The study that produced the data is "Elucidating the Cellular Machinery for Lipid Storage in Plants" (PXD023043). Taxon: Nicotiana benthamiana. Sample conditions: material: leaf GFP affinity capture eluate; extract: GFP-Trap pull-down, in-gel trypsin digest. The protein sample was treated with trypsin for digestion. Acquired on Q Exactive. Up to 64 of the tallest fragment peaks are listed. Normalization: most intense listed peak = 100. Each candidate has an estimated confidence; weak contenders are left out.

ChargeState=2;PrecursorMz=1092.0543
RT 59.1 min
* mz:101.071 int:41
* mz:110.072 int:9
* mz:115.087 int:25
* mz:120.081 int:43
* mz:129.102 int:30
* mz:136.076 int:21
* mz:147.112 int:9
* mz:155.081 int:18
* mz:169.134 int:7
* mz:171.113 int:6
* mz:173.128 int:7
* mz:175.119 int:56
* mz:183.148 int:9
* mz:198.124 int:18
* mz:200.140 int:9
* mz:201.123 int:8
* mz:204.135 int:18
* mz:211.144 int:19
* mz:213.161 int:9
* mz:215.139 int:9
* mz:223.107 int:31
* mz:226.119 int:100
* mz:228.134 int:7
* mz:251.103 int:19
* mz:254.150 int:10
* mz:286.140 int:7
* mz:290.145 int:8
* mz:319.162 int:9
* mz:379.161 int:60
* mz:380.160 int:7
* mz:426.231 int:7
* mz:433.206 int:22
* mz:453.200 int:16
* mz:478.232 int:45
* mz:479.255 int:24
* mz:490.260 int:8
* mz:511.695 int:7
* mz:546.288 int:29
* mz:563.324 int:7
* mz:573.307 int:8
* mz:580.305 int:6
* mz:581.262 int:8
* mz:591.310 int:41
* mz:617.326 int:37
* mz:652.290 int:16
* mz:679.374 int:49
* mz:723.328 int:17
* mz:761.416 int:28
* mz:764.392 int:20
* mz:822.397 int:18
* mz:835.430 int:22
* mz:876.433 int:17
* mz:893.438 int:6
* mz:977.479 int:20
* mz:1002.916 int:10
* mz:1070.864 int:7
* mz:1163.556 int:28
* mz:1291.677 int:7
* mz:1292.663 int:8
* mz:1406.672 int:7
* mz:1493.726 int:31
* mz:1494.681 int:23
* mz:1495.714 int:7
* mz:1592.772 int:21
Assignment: SYQVLVSDAANSLAFALNDGK - very high
Formula: C96H151N25O33
Monoisotopic mass: 2182.0906 Da
Intensity explained: 46%
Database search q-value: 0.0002
Precursor neutral mass: 2182.094 Da
Order taken from the database: S1-Y2, A9-L13
Peak assignments: 101.07: imm. Q | 120.08: imm. F | 129.10: y1-H2O | 136.08: imm. Y | 147.11: y1 | 204.14: y2 | 223.11: a2 | 251.10: b2 | 319.16: y3 | 379.16: b3 | 433.21: y4 | 478.23: b4 | 546.29: y5 | 573.31: b5-H2O | 591.31: b5 | 617.33: y6 | 764.39: y7 | 835.43: y8 | 1291.68: y13 | 1406.67: y14 | 1493.73: y15 | 1592.77: y16